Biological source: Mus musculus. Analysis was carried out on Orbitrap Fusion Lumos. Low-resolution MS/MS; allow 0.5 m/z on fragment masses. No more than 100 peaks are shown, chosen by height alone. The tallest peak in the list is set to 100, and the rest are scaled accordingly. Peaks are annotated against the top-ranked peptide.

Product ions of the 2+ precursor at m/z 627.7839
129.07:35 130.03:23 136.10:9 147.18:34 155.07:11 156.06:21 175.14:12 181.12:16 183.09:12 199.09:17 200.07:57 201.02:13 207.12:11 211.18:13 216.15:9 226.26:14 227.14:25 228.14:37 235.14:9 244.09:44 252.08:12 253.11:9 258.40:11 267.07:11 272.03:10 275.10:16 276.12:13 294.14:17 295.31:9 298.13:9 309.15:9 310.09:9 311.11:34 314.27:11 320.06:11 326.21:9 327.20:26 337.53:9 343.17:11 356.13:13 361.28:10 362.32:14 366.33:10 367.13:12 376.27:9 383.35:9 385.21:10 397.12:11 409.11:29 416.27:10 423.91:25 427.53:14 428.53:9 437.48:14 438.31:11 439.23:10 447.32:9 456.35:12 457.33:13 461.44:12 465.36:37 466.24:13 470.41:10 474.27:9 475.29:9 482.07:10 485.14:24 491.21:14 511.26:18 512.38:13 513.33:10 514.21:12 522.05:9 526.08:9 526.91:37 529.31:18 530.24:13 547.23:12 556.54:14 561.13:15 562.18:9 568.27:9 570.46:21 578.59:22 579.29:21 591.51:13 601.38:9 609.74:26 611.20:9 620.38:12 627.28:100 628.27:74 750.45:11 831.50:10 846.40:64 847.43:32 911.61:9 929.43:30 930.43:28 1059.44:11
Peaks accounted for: 147.18 y1, 275.10 y2, 362.32 y3, 491.21 y4, 620.38 y5, 846.40 y7, 423.91 y7(2+), 228.14 b2, 409.11 b3, 129.07 y1-H2O, 474.27 y4-NH3, 929.43 y8-H3PO4, 465.36 y8-H3PO4(2+), 211.18 b2-NH3, 311.11 b3-H3PO4, 200.07 a2, 578.59 precursor-H3PO4(2+), 847.43 y7 isotope
Best candidate: NLT[Phospho]PEEESKK, probability 99%
Molecular formula: C49H84N13O23P
Theoretical neutral mass: 1253.5541 Da
Share of listed intensity explained: 29%
Protein's organism: Mus musculus
Order taken from the database: N1-L2, P4-E5